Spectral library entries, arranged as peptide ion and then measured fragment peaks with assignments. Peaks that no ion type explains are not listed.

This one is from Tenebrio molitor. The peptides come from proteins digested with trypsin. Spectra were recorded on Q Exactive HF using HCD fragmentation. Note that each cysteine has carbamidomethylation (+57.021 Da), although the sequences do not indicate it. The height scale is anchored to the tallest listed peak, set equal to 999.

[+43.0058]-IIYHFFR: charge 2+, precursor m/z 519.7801
110.072 [243] = imm(H)
112.087 [21] = imm(R-NH3)
120.081 [84] = imm(F)
129.102 [652] = a1
136.076 [249] = imm(Y)
157.097 [574] = b1
157.108 [12] = y1-H2O
175.119 [209] = y1
242.187 [36] = a2
249.160 [74] = int IY-CO
257.138 [29] = int HF-CO
270.181 [168] = b2
273.134 [53] = int YH-CO
277.156 [18] = int IY
285.135 [70] = int HF
295.144 [25] = y4-NH3^2
301.130 [185] = int YH
303.661 [460] = y4^2
305.161 [26] = y2-NH3
322.187 [115] = y2
385.192 [238] = y5^2
414.213 [61] = int IYH
432.202 [14] = int HFF
441.735 [99] = y6^2
448.198 [81] = int YHF
452.230 [35] = y3-NH3
469.256 [463] = y3
511.268 [32] = parent-NH3^2
561.283 [20] = int IYHF
570.307 [16] = b4
589.289 [63] = y4-NH3
606.315 [669] = y4
752.353 [51] = y5-NH3
769.379 [999] = y5
865.438 [23] = y6-NH3
882.463 [359] = y6
Match confidence: 0.85

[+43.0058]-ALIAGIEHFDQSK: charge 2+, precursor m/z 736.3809
110.072 [40] = imm(H)
115.050 [62] = b1
120.081 [48] = imm(F)
129.102 [107] = y1-H2O
130.086 [52] = y1-NH3
147.113 [64] = y1
157.133 [168] = int IA-CO
185.128 [190] = int IA
199.181 [54] = int LI-CO
200.139 [118] = a2
227.175 [30] = int LI
228.134 [999] = b2
234.145 [67] = y2
242.149 [56] = int IAG
298.212 [41] = int LIA
313.222 [99] = a3
341.218 [399] = b3
344.195 [36] = y3-H2O
345.174 [40] = y3-NH3
362.202 [52] = y3
400.160 [30] = int HFD
412.255 [98] = b4
437.213 [34] = int GIEH
469.275 [82] = b5
477.230 [96] = y4
530.755 [80] = y9^2
566.275 [136] = y10^2
622.817 [87] = y11^2
624.299 [146] = y5
761.356 [206] = y6
872.389 [56] = y7-H2O
890.401 [175] = y7
1003.485 [90] = y8
1042.494 [32] = y9-H2O
1060.503 [401] = y9
1113.527 [54] = y10-H2O
1131.541 [534] = y10
1244.628 [113] = y11
Match confidence: 0.90

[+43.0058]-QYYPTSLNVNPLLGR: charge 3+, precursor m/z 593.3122
136.076 [342] = imm(Y)
144.077 [306] = a1
171.113 [161] = int LG
172.071 [999] = b1
173.128 [35] = int SL-CO
175.119 [86] = y1
181.097 [59] = int PT-H2O
183.149 [63] = int PL-CO
186.124 [53] = int NV-CO
199.107 [127] = int PT
201.123 [37] = int SL
211.144 [61] = int PL
212.103 [30] = int NP
214.118 [65] = int NV
228.134 [47] = int LN
232.140 [138] = y2
268.128 [179] = int PTS-H2O
278.184 [124] = y5^2
286.139 [86] = int PTS
315.166 [37] = int SLN
318.108 [84] = b2-NH3
324.228 [28] = int PLL
325.187 [36] = int NPL
328.198 [29] = y3-NH3
335.134 [491] = b2
345.224 [149] = y3
399.224 [44] = int PTSL
458.308 [87] = y4
481.170 [45] = b3-NH3
498.195 [76] = b3
513.266 [170] = int PTSLN
538.337 [53] = y5-NH3
555.361 [979] = y5
612.332 [92] = int PTSLNV
632.362 [30] = y12-NH3^2
640.868 [71] = y12^2
652.380 [68] = y6-NH3
669.404 [546] = y6
768.472 [213] = y7
882.514 [295] = y8
995.599 [87] = y9
1065.607 [37] = y10-NH3
1082.629 [231] = y10
1183.676 [130] = y11
1280.730 [84] = y12
Match confidence: 0.85